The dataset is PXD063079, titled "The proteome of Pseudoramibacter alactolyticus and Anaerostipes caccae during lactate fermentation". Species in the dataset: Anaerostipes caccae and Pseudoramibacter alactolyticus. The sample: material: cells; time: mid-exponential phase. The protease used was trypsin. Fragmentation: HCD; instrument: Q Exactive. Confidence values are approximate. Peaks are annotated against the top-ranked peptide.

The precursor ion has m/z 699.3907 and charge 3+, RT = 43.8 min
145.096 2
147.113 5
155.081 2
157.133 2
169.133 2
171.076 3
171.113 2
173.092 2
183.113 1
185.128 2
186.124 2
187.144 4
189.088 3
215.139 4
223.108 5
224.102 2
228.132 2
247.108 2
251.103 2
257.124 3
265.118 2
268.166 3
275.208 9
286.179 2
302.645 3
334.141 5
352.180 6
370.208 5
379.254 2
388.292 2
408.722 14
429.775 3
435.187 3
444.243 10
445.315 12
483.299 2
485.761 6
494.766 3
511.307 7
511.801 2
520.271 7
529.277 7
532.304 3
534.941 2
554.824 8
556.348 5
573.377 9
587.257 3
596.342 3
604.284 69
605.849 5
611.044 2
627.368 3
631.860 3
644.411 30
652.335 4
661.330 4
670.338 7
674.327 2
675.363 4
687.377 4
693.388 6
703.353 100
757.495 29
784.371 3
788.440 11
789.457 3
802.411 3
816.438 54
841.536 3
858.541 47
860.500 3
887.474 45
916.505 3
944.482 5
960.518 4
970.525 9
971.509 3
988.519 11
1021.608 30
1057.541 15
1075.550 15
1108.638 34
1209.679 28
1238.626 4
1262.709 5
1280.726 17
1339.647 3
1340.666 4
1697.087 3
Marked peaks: 145.096 [int. AT-CO], 147.113 [y1+], 155.081 [int. AT-H2O], 157.133 [int. LA-CO], 171.076 [int. TS-H2O], 171.113 [int. GI], 173.092 [int. AT], 185.128 [int. LA], 187.144 [int. TL-CO], 189.088 [int. TS], 215.139 [int. TL], 223.108 [int. SY-CO], 247.108 [int. YT-H2O], 251.103 [int. SY], 257.124 [int. AQG], 265.118 [int. YT], 268.166 [int. LAT-H2O], 275.208 [y2+], 286.179 [int. LAT], 302.645 [b6++], 352.180 [b7++], 370.208 [int. LAQG], 379.254 [y7++], 388.292 [y3+], 408.722 [b8++], 429.775 [y8++], 444.243 [b9++], 445.315 [y4+], 485.761 [b10-H2O++], 494.766 [b10++], 511.307 [y9++], 529.277 [b11-H2O++], 554.824 [y10++], 556.348 [y5-NH3+], 573.377 [y5+], 587.257 [b6-NH3+], 596.342 [y11-H2O++], 604.284 [b6+], 631.860 [y12-H2O++], 644.411 [y6+], 661.330 [b13-H2O++], 670.338 [b13++], 675.363 [a7+], 693.388 [p-H2O+++], 703.353 [b7+], 757.495 [y7+], 788.440 [a8+], 816.438 [b8+], 858.541 [y8+], 887.474 [b9+], 970.525 [y19++], 971.509 [b10-NH3+], 988.519 [b10+], 1021.608 [y9+], 1057.541 [b11-H2O+], 1075.550 [b11+], 1108.638 [y10+], 1209.679 [y11+], 1238.626 [b12+], 1262.709 [y12-H2O+], 1280.726 [y12+]
Sequence: RFGGADVLATSYTLAQGIKK
Estimated confidence: 99%
Other possibilities: none in contention
Mods: none; Molecular formula: C94H154N26O28; Monoisotopic mass: 2095.1426 Da; Explained intensity: 89%; Bond coverage: 15 of 19; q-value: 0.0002; Protein's organism: Anaerostipes caccae; Neutral mass: 2095.150 Da